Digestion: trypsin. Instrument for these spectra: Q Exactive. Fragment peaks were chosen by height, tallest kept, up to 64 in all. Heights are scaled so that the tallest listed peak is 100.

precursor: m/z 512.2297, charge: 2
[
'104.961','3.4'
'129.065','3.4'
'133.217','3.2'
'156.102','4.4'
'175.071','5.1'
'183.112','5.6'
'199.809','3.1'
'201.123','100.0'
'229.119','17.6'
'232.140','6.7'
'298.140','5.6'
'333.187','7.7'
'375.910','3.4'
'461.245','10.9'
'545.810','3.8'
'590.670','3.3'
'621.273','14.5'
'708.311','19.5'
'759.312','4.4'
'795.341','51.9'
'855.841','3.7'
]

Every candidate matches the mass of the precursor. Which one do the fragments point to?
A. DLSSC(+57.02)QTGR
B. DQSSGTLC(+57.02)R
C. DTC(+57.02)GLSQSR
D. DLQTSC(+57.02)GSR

Chosen: A (DLSSC(+57.02)QTGR). Count the b and y ions that match: 7 for A, 0 for B, 0 for C and 2 for D.

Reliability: secure
Annotated peaks:
ion	m/z
internal-SS	175.071
a2	201.123
b2	229.119
y2	232.140
b3-H2O	298.140
y3	333.187
y4	461.245
y5	621.273
y6	708.311
y7	795.341